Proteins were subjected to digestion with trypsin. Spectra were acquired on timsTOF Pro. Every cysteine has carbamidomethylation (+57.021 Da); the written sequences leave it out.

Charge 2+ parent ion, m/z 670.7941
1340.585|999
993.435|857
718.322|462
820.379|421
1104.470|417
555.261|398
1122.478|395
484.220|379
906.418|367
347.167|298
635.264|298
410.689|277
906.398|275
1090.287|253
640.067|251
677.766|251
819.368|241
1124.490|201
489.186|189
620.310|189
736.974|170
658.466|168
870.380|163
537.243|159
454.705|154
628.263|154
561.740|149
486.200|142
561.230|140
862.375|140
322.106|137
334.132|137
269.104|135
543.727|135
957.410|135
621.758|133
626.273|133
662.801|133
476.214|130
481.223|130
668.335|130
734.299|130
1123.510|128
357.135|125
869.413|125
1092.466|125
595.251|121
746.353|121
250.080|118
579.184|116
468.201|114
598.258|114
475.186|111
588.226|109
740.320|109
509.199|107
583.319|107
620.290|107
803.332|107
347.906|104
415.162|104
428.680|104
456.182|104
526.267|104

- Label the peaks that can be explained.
  347.167 -> y3 +DGR, 484.220 -> y4 +H, 555.261 -> y5 +A, 718.322 -> y6 +Y, 819.368 -> y7 +T, 906.398 -> y8 +S, 993.435 -> y9 +S, 1122.478 -> y10 +E, 561.740 -> y10++, 537.243 -> y5-H2O, 1104.470 -> y10-H2O, 626.273 -> y11-H2O++, 1340.585 -> prec

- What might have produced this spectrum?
  AFESSTYAHDGR
Confidence in the match: 99%
Alternatives: none

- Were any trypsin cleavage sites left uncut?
  No, none.